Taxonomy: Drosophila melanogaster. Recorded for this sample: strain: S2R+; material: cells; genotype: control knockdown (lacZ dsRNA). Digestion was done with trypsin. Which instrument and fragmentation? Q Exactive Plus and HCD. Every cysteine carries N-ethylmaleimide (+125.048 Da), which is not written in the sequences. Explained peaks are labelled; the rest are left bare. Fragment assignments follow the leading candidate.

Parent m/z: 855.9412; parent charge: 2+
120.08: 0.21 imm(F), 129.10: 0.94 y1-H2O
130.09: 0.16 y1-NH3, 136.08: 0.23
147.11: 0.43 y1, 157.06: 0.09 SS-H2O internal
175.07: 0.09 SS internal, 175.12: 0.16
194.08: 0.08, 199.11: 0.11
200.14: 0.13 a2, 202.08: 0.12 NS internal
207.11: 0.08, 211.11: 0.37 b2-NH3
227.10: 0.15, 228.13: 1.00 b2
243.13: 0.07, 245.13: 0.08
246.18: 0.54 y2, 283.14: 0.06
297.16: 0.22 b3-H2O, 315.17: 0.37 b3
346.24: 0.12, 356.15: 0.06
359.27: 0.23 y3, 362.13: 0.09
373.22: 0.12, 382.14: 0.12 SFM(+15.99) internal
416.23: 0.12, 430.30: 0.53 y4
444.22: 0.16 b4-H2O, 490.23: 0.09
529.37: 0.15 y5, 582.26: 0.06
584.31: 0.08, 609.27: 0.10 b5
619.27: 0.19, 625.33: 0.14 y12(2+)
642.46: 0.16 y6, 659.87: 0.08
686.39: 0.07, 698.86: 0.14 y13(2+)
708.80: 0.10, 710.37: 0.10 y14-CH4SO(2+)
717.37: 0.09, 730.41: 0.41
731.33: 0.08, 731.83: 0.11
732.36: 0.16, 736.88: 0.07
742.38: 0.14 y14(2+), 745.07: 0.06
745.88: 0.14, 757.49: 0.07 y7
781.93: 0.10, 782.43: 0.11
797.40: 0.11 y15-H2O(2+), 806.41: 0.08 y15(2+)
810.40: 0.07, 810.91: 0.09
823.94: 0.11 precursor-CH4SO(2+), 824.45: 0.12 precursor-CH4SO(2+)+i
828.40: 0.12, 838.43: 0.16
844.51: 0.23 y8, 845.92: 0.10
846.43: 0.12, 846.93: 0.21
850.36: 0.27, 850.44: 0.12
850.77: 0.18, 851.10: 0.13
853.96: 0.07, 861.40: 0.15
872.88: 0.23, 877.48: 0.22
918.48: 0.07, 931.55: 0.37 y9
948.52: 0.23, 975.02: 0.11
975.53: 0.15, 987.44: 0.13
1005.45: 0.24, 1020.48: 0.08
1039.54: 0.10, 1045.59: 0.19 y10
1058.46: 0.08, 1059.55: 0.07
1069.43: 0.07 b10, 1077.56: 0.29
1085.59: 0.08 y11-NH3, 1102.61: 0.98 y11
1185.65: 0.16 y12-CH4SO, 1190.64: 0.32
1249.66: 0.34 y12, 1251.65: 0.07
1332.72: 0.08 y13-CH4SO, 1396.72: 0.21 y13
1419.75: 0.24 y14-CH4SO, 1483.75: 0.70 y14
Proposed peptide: VQSFM(+15.99)GNSSDLVAIVK [99%]
Mods: oxidation on M5; Molecular formula: C74H123N19O25S; Calculated mass: 1709.8658 Da; Precursor mass error: +1.2 ppm; Backbone bonds with an ion: 15 of 15; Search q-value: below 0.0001; Protein: E3 ubiquitin-protein ligase listerin (Ltn1, Q9VW09); Protein positions: 1048-1063; Species: Drosophila melanogaster; Neutral mass: 1709.868 Da